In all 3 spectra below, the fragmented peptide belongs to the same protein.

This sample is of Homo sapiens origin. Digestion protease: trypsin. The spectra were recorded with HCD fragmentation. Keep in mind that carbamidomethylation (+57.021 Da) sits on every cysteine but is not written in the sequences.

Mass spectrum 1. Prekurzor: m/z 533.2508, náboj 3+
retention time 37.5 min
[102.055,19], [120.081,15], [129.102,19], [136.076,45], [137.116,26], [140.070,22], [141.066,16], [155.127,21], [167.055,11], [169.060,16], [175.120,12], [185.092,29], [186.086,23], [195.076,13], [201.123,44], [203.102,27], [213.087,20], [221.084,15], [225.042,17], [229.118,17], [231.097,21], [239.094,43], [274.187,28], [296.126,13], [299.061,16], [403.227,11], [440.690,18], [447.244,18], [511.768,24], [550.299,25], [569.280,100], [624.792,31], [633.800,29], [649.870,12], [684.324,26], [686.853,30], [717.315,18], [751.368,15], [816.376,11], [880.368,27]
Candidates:
#1 ETTEN[Deamidated]ENTKFEVR, 0.98
Interpreted peaks: y9^2 (569.280); int EV-CO (201.123); y10-H2O^2 (624.792); y10^2 (633.800); y2 (274.187); a2 (203.102); y11^2 (684.324); y4 (550.299); y8^2 (511.768); b2 (231.097); b2-H2O (213.087); a1 (102.055); y7^2 (447.244); int EV (229.118); immonium F (120.081); y1 (175.120); y3 (403.227)

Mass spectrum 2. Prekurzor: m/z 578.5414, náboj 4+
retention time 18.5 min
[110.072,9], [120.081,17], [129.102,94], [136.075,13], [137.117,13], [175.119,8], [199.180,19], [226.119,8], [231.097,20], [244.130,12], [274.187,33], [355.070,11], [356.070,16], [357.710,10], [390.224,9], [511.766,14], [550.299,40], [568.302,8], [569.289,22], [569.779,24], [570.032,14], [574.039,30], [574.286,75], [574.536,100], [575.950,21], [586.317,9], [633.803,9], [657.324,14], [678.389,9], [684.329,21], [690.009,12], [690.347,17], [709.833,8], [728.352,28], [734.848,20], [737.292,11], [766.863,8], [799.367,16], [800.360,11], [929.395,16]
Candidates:
#1 KDVKDKETTEN[Deamidated]ENTKFEVR, 0.95
Interpreted peaks: precursor-NH3^4 iso1 (574.536); precursor-NH3^4 (574.286); y4 (550.299); y2 (274.187); precursor-H2O^4 (574.039); y18^3 (728.352); y9^2 (569.289); y14^3 (575.950); y11^2 (684.329); int ET (231.097); y12^2 (734.848); immonium F (120.081); y17^3 iso1 (690.347); y13^2 (799.367); y8^2 (511.766); b2 (244.130); y17^3 (690.009); b6^2 (357.710); y10^2 (633.803); b5 (586.317); y6^2 (390.224); y5 (678.389); b5-H2O (568.302); b2-H2O (226.119); b13^2 (766.863); b12^2 (709.833); y1 (175.119)

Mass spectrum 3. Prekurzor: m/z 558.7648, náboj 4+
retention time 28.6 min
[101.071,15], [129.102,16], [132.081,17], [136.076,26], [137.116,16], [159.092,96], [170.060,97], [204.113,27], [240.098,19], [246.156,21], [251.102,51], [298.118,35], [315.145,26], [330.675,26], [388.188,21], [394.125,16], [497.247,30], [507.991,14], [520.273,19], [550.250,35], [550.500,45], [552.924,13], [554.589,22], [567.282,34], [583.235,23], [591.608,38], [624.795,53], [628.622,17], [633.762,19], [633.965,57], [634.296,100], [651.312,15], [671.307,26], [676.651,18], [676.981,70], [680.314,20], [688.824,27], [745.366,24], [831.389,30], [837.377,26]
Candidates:
#1 WQQQGDLQDTKEN[Deamidated]REEAR, 0.99
Interpreted peaks: immonium W (159.092); y10^2 (624.795); b2-NH3 (298.118); y9^2 (567.282); y12^3 (497.247); y14^2 (831.389); y11^2 (688.824); y5^2 (330.675); b2 (315.145); y12^2 (745.366); y6^2 (388.188); y2 (246.156); y11-NH3^2 (680.314); immonium Q (101.071)

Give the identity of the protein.
Secretogranin-1 (CHGB, P05060).

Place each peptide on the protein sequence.
KDVKDKETTENENTKFEVR (66-84), ETTENENTKFEVR (72-84), WQQQGDLQDTKENREEAR (483-500).

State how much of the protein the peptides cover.
covered=37; length=677 residues; coverage=5%